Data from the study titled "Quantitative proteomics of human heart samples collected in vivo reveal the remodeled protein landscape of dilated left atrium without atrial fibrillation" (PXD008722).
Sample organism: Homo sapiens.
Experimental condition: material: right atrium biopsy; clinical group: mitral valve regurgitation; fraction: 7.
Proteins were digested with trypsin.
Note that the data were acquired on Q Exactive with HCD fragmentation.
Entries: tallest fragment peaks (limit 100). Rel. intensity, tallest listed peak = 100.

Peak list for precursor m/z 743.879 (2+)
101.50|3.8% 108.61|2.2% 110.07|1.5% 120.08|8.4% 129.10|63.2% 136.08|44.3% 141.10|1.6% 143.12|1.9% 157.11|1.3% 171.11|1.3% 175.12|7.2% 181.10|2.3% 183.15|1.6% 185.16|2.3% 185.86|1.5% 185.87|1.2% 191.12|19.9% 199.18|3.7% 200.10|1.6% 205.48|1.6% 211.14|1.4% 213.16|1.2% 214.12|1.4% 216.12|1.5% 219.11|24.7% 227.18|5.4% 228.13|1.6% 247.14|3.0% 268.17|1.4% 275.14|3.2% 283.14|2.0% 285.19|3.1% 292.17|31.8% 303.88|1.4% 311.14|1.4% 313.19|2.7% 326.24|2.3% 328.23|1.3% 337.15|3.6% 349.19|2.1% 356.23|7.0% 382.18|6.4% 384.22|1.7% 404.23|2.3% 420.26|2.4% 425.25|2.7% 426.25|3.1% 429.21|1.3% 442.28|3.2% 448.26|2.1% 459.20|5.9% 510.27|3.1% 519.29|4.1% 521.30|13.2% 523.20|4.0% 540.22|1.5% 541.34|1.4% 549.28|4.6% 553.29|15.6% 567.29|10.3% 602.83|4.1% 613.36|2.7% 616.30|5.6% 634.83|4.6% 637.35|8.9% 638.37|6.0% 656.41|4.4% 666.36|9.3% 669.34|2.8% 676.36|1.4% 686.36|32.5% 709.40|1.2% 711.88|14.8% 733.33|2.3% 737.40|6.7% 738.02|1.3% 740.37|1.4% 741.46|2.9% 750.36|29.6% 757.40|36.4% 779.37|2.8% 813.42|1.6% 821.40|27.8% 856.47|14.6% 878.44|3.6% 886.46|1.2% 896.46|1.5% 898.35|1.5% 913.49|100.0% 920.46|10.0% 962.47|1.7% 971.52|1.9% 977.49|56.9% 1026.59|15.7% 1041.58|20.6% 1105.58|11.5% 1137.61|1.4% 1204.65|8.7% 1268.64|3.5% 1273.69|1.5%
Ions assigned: 175.12 y1 +R, 540.22 y3 +W[+31.9898]M[+15.9949], 750.36 y5 +PL, 821.40 y6 +A, 920.46 y7 +V, 977.49 y8 +G, 1105.58 y9 +K, 553.29 y9(2+), 1268.64 y10 +Y, 634.83 y10(2+), 219.11 b2 +AF, 382.18 b3 +Y, 510.27 b4 +K, 567.29 b5 +G, 666.36 b6 +V, 737.40 b7 +A, 157.11 y1-H2O, 523.20 y3-NH3, 686.36 y5-CH4SO, 733.33 y5-NH3, 757.40 y6-CH4SO, 856.47 y7-CH4SO, 913.49 y8-CH4SO, 1041.58 y9-CH4SO, 521.30 y9-CH4SO(2+), 1204.65 y10-CH4SO, 602.83 y10-CH4SO(2+), 549.28 b5-H2O, 191.12 a2, 638.37 a6, 709.40 a7, 711.88 p-CH4SO(2+), 228.13 int. GVA, 268.17 int. VAP, 285.19 int. KGV, 349.19 int. YKG, 356.23 int. KGVA, 429.21 int. PLW[+31.9898], 448.26 int. YKGV, 120.08 F immonium, 136.08 Y immonium
Ranking:
  AFYKGVAPLW[+31.9898]M[+15.9949]R	fairly confident, 90%
Molecular formula: C70H103N17O17S
Monoisotopic mass: 1485.7439 Da
Matched intensity: 70%
Protein: Solute carrier family 25 member 3 (SLC25A3, Q00325)
Protein positions: 215-226
Organism: Homo sapiens
Observed mass: 1485.743 Da
Stretches of unproven order: A1-F2, P8-L9, W10-M11